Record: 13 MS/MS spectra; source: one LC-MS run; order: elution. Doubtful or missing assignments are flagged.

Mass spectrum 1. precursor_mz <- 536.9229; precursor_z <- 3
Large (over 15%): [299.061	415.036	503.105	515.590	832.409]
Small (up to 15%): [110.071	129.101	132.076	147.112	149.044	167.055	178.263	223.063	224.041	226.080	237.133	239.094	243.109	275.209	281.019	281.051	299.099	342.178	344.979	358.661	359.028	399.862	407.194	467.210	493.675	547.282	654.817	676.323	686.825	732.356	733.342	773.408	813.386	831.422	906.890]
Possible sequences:
#1 HVNM[+15.9949]GQIHEDSIGR, probability 90%
Formula: C65H105N23O23S
Peak identities: 110.071 imm. H | 237.133 b2 | 407.194 y7(2+) | 515.590 precursor-CH4SO(3+) | 547.282 y5 | 654.817 y12-CH4SO(2+) | 676.323 y6 | 686.825 y12(2+) | 813.386 y7

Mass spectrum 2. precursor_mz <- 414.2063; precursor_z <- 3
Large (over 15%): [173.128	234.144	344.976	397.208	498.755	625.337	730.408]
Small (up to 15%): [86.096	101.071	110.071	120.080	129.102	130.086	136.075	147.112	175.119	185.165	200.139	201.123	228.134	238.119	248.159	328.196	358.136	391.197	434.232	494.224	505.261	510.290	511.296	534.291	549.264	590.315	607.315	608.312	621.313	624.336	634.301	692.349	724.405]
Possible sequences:
#1 DKYSLEADATK, probability 90%
Formula: C53H85N13O21
Peak identities: 86.096 imm. L/I | 129.102 y1-H2O | 130.086 y1-NH3 | 136.075 imm. Y | 147.112 y1 | 248.159 y2 | 434.232 y4 | 494.224 b4 | 505.261 y5 | 607.315 b5 | 634.301 y6

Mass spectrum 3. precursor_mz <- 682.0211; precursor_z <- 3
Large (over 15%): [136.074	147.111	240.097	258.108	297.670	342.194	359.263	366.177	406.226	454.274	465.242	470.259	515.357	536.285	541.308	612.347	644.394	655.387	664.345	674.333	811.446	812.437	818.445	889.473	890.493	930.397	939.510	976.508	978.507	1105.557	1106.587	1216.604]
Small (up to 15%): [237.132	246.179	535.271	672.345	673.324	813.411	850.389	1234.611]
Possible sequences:
#1 RPSVTAAQQESAC[+71.0371]EGVLVK, probability 90%
Peak identities: 147.111 y1 | 237.132 b2-NH3 | 240.097 internal QE-H2O | 246.179 y2 | 258.108 internal QE | 297.670 b6-H2O(2+) | 342.194 b7(2+) | 359.263 y3 | 406.226 b8(2+) | 470.259 b9(2+) | 515.357 y5 | 541.308 b5 | 612.347 b6 | 644.394 y6 | 672.345 y12-H2O(2+) | 811.446 b8 | 818.445 y7 | 889.473 y8 | 939.510 b9 | 976.508 y9 | 1105.557 y10 | 1216.604 y11-NH3

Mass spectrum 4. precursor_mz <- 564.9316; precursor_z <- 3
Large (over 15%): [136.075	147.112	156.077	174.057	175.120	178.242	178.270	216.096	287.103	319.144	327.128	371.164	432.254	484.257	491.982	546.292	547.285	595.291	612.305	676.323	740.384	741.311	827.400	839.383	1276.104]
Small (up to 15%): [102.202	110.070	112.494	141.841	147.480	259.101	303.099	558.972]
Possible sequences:
#1 HVHM[+15.9949]YGIYEDSIGR, probability 90%
Formula: C74H109N21O23S
Peak identities: 110.070 imm. H | 136.075 imm. Y | 175.120 y1 | 371.164 b6(2+) | 432.254 y4 | 547.285 y5 | 676.323 y6 | 741.311 b6 | 839.383 y7

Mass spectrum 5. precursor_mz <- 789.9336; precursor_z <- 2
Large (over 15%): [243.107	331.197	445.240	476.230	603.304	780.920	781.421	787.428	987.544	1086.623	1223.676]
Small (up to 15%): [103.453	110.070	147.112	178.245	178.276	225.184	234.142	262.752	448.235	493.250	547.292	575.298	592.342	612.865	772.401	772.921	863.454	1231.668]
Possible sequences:
#1 QNLHVSIAIASNPSK, probability 99%
Formula: C68H115N21O22
Peak identities: 110.070 imm. H | 147.112 y1 | 234.142 y2 | 243.107 b2 | 331.197 y3 | 445.240 y4 | 476.230 b4-NH3 | 493.250 b4 | 575.298 b5-NH3 | 603.304 y6 | 780.920 precursor-H2O(2+) | 781.421 precursor-NH3(2+) | 787.428 y8 | 987.544 y10 | 1086.623 y11 | 1223.676 y12

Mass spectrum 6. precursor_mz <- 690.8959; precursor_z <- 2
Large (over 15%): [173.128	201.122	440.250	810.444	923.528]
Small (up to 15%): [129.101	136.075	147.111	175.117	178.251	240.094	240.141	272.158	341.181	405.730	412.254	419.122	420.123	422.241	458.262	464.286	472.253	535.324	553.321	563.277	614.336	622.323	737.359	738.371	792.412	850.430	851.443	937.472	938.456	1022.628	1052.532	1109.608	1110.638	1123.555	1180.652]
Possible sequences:
#1 SLASVLPVAASHTK, probability 99%
Formula: C61H105N17O19
Peak identities: 129.101 y1-H2O | 147.111 y1 | 173.128 a2 | 201.122 b2 | 272.158 b3 | 341.181 b4-H2O | 405.730 y8(2+) | 440.250 b5-H2O | 458.262 b5 | 472.253 y4 | 614.336 y6 | 810.444 y8 | 923.528 y9 | 1180.652 y12

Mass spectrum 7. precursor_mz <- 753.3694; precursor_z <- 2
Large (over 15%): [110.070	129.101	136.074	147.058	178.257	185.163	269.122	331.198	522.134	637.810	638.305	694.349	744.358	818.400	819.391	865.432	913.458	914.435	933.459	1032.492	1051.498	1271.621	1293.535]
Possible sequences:
#1 VLC[+71.0371]SVDPQFDPSK, probability 90%
Peak identities: 129.101 y1-H2O | 185.163 a2 | 331.198 y3 | 744.358 precursor-H2O(2+) | 818.400 y7 | 913.458 b8 | 1032.492 y9

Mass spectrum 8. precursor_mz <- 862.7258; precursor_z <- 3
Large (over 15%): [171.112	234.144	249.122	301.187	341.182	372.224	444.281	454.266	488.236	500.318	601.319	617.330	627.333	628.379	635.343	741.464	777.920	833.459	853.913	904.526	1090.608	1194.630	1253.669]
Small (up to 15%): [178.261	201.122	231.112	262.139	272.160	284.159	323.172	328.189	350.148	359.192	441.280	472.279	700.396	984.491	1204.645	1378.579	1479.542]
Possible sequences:
#1 EFSDDLDDDDSKDIIYVLPEDK, probability 60%
#2 anything else, probability 40%
Peak identities: 249.122 a2 | 262.139 y2 | 488.236 y4 | 601.319 y5 | 1204.645 y10 | 1479.542 b13-H2O

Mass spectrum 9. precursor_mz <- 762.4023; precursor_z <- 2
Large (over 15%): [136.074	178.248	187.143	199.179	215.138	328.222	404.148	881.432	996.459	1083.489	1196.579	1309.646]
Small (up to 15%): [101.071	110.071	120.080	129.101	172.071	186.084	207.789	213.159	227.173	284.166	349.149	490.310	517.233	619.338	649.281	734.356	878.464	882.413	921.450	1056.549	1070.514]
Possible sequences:
#1 TIIISDFDETITR, probability 99%
Formula: C67H110N16O24
Peak identities: 120.080 imm. F | 187.143 a2 | 199.179 internal II-CO | 215.138 b2 | 227.173 internal II | 328.222 b3 | 619.338 y5 | 881.432 y7 | 996.459 y8 | 1083.489 y9 | 1196.579 y10 | 1309.646 y11

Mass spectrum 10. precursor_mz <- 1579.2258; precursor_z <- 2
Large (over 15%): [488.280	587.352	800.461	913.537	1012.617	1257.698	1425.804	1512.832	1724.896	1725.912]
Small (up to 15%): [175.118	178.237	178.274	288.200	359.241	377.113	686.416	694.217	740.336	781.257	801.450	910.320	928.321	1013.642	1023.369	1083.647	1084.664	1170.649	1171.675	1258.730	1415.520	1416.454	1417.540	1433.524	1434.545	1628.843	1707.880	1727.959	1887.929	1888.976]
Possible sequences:
#1 SC[+71.0371]DMGESFLDNYPDSPASSAVLNVVEALR, probability 90%
Peak identities: 175.118 y1 | 288.200 y2 | 359.241 y3 | 377.113 b3 | 488.280 y4 | 587.352 y5 | 686.416 y6 | 694.217 b6 | 781.257 b7 | 800.461 y7 | 910.320 b8-H2O | 913.537 y8 | 928.321 b8 | 1012.617 y9 | 1083.647 y10 | 1257.698 y12 | 1415.520 b12-H2O | 1425.804 y14 | 1433.524 b12 | 1512.832 y15 | 1707.880 y17-NH3 | 1724.896 y17 | 1725.912 y17 iso1

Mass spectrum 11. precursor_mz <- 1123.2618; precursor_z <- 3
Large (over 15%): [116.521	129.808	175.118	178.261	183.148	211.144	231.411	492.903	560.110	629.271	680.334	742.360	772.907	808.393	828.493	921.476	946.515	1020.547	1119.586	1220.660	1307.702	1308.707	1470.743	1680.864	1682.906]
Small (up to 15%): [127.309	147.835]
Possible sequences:
#1 YLSILNELPVTSEDLPIYSTVVLQNVYER, probability 90%
Formula: C154H243N35O49
Peak identities: 175.118 y1 | 183.148 internal LP-CO | 211.144 internal LP | 680.334 y5 | 808.393 y6 | 921.476 y7 | 946.515 b8 | 1020.547 y8 | 1220.660 y10 | 1307.702 y11 | 1308.707 y11 iso1 | 1470.743 y12 | 1680.864 y14

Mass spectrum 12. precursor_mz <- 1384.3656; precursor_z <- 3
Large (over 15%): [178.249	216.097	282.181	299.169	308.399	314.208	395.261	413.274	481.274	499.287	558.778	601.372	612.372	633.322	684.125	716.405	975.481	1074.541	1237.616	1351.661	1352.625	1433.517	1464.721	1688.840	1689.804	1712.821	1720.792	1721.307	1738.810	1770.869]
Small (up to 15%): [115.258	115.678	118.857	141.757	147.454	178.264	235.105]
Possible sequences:
#1 VAQSLIVPTNTGNM[+15.9949]YTASVYAAFASLLNYVGSDDLQGKR, probability 90%
Formula: C183H288N48O60S
Peak identities: 216.097 internal QS | 235.105 internal YA | 299.169 b3 | 314.208 internal SLI | 413.274 internal SLIV | 481.274 b5-H2O | 499.287 b5 | 601.372 y5 | 612.372 b6 | 716.405 y6 | 975.481 y9 | 1074.541 y10 | 1237.616 y11 | 1351.661 y12 | 1464.721 y13 | 1688.840 b16-H2O | 1689.804 b16-NH3 | 1720.792 y32(2+) | 1721.307 y32(2+) iso1

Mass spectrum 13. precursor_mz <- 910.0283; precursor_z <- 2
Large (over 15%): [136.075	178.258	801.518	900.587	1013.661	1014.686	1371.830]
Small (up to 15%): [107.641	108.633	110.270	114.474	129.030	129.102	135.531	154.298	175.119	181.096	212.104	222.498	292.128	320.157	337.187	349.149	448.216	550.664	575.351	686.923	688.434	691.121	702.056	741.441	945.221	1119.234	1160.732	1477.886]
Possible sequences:
#1 VGYQPNFLVLISSLIR, probability 99%
Formula: C86H139N21O22
Peak identities: 129.102 a2 | 136.075 imm. Y | 175.119 y1 | 212.104 internal PN | 292.128 internal YQ | 320.157 b3 | 349.149 internal GYQ | 448.216 b4 | 575.351 y5 | 688.434 y6 | 741.441 y13-H2O(2+) | 801.518 y7 | 900.587 y8 | 1013.661 y9 | 1160.732 y10 | 1371.830 y12

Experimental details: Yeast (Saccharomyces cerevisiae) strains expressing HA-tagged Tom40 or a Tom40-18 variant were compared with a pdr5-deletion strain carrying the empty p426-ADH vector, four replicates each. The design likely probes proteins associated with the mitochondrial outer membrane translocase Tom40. The sample was digested using trypsin. Fragmentation = HCD.